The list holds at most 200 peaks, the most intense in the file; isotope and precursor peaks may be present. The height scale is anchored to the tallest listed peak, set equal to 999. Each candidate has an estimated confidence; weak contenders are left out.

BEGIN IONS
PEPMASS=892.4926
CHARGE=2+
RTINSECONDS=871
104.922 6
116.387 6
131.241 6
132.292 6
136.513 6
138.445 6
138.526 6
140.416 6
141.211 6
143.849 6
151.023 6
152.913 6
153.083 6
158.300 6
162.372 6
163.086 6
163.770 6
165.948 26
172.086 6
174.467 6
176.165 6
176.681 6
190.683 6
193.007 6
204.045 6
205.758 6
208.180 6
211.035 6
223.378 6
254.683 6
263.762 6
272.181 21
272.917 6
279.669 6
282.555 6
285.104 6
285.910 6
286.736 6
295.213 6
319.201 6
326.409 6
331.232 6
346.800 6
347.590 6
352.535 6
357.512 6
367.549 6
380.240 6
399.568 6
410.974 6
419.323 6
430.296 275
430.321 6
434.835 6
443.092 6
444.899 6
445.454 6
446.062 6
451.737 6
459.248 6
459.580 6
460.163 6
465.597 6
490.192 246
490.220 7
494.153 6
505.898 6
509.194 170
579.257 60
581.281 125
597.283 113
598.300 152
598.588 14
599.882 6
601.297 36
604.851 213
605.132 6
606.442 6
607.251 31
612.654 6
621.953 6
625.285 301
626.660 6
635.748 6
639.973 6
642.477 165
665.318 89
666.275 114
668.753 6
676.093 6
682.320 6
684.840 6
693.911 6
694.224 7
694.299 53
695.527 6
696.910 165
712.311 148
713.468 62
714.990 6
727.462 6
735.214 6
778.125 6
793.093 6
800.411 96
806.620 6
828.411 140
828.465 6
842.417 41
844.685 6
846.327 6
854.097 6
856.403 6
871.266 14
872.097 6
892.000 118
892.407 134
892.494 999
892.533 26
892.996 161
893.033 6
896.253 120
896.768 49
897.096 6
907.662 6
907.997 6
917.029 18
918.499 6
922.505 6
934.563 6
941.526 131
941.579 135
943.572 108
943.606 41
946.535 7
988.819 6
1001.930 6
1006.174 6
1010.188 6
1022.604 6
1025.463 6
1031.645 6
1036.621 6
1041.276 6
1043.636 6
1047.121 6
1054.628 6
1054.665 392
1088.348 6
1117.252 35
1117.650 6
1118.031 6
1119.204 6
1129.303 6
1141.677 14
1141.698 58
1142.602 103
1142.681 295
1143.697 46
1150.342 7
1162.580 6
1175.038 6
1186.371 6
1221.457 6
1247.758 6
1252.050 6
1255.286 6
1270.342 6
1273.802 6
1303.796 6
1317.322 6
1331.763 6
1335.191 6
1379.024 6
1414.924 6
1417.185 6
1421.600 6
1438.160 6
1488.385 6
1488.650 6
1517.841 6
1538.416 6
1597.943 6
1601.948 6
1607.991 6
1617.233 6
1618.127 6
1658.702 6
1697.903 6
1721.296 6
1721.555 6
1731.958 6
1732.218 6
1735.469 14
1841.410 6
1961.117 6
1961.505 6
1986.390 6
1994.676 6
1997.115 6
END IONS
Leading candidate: EPETSVSLNNAVIVLAK [90%]
Mods: none
Formula: C78H134N20O27
Theoretical neutral mass: 1782.9727 Da
Precursor mass error: -1.2 ppm
Matched intensity: 36%
Backbone bonds with an ion: 5 of 16
Observed mass: 1782.971 Da
Order not fixed by the main ion series: E1-V6, N9-I13, L15-K17
Ions assigned:
892.49  prec²⁺
1054.67  y10
625.29  b6-H2O
430.30  y4
893.00  prec²⁺ M+1
712.31  b7-H2O
941.58  y9
1141.70  y11
331.23  y3

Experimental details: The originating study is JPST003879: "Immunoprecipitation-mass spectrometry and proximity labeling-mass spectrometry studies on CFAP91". Organism: Mus musculus. The sample: method: nanoLC-MS/MS, timsTOF Pro. The digesting enzyme was trypsin.